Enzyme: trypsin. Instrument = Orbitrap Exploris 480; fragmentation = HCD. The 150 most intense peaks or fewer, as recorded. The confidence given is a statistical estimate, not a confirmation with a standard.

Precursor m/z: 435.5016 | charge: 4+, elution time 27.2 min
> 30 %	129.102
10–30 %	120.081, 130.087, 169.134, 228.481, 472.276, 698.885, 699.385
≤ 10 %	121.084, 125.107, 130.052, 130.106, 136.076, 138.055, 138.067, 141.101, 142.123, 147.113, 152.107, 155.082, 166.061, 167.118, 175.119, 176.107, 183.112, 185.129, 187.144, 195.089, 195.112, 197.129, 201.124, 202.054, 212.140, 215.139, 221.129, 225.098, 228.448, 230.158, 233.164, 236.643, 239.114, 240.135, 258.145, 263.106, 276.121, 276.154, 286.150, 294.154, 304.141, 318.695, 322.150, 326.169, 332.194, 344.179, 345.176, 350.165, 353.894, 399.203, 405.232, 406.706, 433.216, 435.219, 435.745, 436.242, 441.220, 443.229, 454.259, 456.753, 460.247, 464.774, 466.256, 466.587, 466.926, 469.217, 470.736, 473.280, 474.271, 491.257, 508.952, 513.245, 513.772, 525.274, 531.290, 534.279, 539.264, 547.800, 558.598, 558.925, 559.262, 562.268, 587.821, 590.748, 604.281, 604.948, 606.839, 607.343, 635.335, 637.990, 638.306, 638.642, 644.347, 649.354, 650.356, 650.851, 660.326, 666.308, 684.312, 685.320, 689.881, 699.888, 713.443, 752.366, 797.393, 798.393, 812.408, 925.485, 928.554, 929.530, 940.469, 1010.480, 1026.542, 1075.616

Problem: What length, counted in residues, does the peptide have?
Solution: It has 15 residues.

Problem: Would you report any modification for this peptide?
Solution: Negative.

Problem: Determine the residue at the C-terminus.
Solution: Lysine (K)

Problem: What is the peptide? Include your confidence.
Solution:
#1 LTKPSHFTNIKPVEK [near certain, 99%]

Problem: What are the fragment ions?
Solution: 120.081 (Imm-F); 121.084 (Imm-F isotope); 129.102 (y1-H2O); 130.087 (y1-NH3); 130.106 (y1-H2O isotope); 147.113 (y1); 187.144 (a2); 197.129 (b2-H2O); 215.139 (b2); 236.643 (y4(2+)); 258.145 (y2-H2O); 276.154 (y2); 304.141 (int PSH-H2O); 322.150 (int PSH); 326.169 (int PVE); 454.259 (y4-H2O); 456.753 (b8(2+)); 464.774 (y8(2+)); 466.256 (y12(3+)); 466.587 (y12(3+) isotope); 466.926 (y12(3+) 2nd isotope); 469.217 (int PSHF); 472.276 (y4); 473.280 (y4 isotope); 508.952 (y13(3+)); 513.772 (b9(2+)); 606.839 (y10(2+)); 607.343 (y10(2+) isotope); 650.356 (y11(2+)); 650.851 (y11(2+) isotope); 684.312 (int PSHFTN); 685.320 (int PSHFTN isotope); 689.881 (y12-H2O(2+)); 698.885 (y12(2+)); 699.385 (y12(2+) isotope); 699.888 (y12(2+) 2nd isotope); 713.443 (y6); 928.554 (y8); 1026.542 (b9); 1075.616 (y9)

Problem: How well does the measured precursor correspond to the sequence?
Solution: Calculation gives m/z 435.5017, hence an error of -0.3 ppm.

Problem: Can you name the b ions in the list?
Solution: b2, b8 and b9.

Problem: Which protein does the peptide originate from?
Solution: Zinc finger E-box-binding homeobox 2 (ZEB2, O60315), residues 760 to 774.